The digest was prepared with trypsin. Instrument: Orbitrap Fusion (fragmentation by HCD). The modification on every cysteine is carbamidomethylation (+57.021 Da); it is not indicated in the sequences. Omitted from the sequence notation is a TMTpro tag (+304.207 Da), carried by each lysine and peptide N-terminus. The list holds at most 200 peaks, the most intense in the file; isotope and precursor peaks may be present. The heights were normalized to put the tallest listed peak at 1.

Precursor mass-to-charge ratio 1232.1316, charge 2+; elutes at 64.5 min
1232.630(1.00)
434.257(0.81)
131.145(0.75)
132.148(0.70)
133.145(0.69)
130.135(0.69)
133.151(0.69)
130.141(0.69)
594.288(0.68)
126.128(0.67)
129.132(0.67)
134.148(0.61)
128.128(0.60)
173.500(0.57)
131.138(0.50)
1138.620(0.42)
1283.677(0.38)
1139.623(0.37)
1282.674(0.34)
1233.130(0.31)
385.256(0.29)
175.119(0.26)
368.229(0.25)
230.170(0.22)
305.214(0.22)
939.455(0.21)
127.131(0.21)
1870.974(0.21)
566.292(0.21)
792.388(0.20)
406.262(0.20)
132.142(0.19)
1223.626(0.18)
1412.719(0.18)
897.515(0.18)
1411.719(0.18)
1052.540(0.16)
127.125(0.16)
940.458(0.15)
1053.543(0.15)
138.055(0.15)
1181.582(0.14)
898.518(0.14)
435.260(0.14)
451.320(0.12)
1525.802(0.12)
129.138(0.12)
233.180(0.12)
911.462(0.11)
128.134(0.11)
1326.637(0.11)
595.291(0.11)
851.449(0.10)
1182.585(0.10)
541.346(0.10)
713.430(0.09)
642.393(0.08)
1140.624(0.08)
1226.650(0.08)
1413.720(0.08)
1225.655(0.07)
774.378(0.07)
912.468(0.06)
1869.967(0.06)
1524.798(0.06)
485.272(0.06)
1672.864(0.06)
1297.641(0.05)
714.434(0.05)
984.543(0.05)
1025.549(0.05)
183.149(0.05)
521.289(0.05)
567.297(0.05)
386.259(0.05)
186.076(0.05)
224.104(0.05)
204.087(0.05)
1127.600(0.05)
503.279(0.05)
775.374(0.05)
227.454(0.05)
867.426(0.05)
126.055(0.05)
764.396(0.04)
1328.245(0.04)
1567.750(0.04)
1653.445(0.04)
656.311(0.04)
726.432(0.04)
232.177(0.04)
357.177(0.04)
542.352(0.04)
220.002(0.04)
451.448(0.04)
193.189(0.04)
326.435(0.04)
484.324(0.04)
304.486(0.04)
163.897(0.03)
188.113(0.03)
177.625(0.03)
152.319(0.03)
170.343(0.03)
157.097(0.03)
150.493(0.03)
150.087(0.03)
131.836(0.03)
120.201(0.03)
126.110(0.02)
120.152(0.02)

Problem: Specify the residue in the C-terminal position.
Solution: Residue: arginine (R).

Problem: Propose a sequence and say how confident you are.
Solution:
1) ECPTFLEGSPGSPSATGVPLR [0.99]

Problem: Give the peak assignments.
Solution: 434.257 b1 | 131.145 reporter | 132.148 reporter | 133.145 reporter | 130.135 reporter | 133.151 reporter | 130.141 reporter | 594.288 b2 | 126.128 reporter | 129.132 reporter | 134.148 reporter | 128.128 reporter | 131.138 reporter | 1138.620 y12 | 1283.677 y14 isotope | 1139.623 y12 isotope | 1282.674 y14 | 385.256 y3 | 175.119 y1 | 368.229 y3-NH3 | 305.214 whole tag | 939.455 b5 | 127.131 reporter | 566.292 a2 | 792.388 b4 | 406.262 a1 | 132.142 reporter | 1223.626 precursor-NH3++ | 1412.719 y15 isotope | 897.515 y9 | 1411.719 y15 | 1052.540 b6 | 127.125 reporter | 940.458 b5 isotope | 1053.543 b6 isotope | 1181.582 b7 | 898.518 y9 isotope | 435.260 b1 isotope | 129.138 reporter | 911.462 a5 | 128.134 reporter | 595.291 b2 isotope | 1182.585 b7 isotope | 541.346 y5 | 713.430 y7 | 642.393 y6 | 1140.624 y12 2nd isotope | 1226.650 y13 isotope | 1413.720 y15 2nd isotope | 1225.655 y13 | 774.378 b4-H2O | 912.468 a5 isotope | 1869.967 y19 | 1524.798 y16 | 714.434 y7 isotope | 984.543 y10 | 521.289 y11++ | 567.297 a2 isotope | 386.259 y3 isotope | 764.396 a4 | 357.177 internal-PSAT | 542.352 y5 isotope | 484.324 y4 | 157.097 internal-GV

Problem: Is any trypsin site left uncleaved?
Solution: Missed cleavages: none.

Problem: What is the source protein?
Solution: Apoptosis-associated tyrosine kinase (Aatk, A0ABK0M0C0), residues 1258 to 1278.

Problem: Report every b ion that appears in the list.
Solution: b1, b2, b4, b5, b6 and b7.

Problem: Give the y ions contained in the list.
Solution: y1, y3, y4, y5, y6, y7, y9, y10, y11, y12, y13, y14, y15, y16 and y19.